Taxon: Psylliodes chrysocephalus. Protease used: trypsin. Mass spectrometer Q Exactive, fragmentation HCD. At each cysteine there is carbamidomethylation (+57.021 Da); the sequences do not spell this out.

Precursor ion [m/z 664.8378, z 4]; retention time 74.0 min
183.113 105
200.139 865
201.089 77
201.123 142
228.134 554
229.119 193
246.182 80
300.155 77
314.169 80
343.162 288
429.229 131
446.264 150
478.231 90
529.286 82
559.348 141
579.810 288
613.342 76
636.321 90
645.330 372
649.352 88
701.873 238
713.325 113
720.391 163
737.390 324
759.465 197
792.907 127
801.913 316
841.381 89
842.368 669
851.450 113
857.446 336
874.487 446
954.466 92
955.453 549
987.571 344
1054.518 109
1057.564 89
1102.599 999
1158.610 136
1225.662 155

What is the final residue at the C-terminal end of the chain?
It is lysine (K).

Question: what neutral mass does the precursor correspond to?
2655.322 Da; that is (m/z − 1.00728) times 4.

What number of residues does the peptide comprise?
The peptide has 24 residues.

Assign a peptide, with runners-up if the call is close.
VVHDN[+0.9840]FEIVEALMTTVHATTATQK
Confidence: good

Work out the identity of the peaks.
- y6, 649.35
- y7, 720.39
- y8, 857.45
- y8(2+), 429.23
- y10, 1057.56
- y10(2+), 529.29
- y11, 1158.61
- y11(2+), 579.81
- y12(2+), 645.33
- y13(2+), 701.87
- y14(2+), 737.39
- y15(2+), 801.91
- y16(2+), 851.45
- b6, 713.33
- b7, 842.37
- b8, 955.45
- b8(2+), 478.23
- b9, 1054.52
- y12-H2O(2+), 636.32
- y15-H2O(2+), 792.91
- internal-TV-H2O, 183.11
- internal-EA, 201.09
- internal-TV, 201.12
- internal-VE, 229.12
- internal-VEA, 300.16
- internal-EAL, 314.17

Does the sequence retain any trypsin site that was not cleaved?
It has none.

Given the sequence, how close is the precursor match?
Against the calculated m/z of 664.8376, the error is +0.3 ppm.